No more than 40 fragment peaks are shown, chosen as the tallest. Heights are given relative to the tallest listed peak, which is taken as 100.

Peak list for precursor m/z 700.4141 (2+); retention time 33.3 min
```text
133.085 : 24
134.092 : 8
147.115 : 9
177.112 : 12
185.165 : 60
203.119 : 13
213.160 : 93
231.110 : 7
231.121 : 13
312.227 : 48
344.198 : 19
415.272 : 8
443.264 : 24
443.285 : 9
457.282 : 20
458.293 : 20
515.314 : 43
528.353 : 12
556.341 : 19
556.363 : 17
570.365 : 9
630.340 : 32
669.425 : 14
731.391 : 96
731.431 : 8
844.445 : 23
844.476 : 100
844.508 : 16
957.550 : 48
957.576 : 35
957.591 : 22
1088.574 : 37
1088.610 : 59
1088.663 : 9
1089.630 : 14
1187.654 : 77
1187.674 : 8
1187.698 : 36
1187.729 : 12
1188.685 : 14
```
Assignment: LVVMLLTDGPTIK (secure)
Mods: none
Elemental formula: C64H114N14O18S
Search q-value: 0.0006
Taxon: Opisthorchis viverrini
Residues whose order the peaks leave open: L1-V2, P10-I12
What each peak is:
```text
133.085 : 24 "?"
134.092 : 8 "?"
147.115 : 9 "y1"
177.112 : 12 "?"
185.165 : 60 "a2"
203.119 : 13 "?"
213.160 : 93 "b2"
231.110 : 7 "?"
231.121 : 13 "?"
312.227 : 48 "b3"
344.198 : 19 "internal VML"
415.272 : 8 "a4"
443.264 : 24 "b4"
443.285 : 9 "?"
457.282 : 20 "internal VMLL"
458.293 : 20 "y4"
515.314 : 43 "y5"
528.353 : 12 "a5"
556.341 : 19 "?"
556.363 : 17 "b5"
570.365 : 9 "?"
630.340 : 32 "y6"
669.425 : 14 "b6"
731.391 : 96 "y7"
731.431 : 8 "?"
844.445 : 23 "?"
844.476 : 100 "y8"
844.508 : 16 "?"
957.550 : 48 "y9"
957.576 : 35 "?"
957.591 : 22 "?"
1088.574 : 37 "?"
1088.610 : 59 "y10"
1088.663 : 9 "?"
1089.630 : 14 "?"
1187.654 : 77 "?"
1187.674 : 8 "y11"
1187.698 : 36 "?"
1187.729 : 12 "?"
1188.685 : 14 "?"
```

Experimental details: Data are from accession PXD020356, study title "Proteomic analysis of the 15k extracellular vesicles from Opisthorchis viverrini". The biological material was derived from Opisthorchis viverrini. Recorded for this sample: material: extracellular vesicles pelleting at 15,000 g (microvesicles); extract: EV cargo (luminal) proteins. Protease used: trypsin. MS/MS acquired on TripleTOF 6600.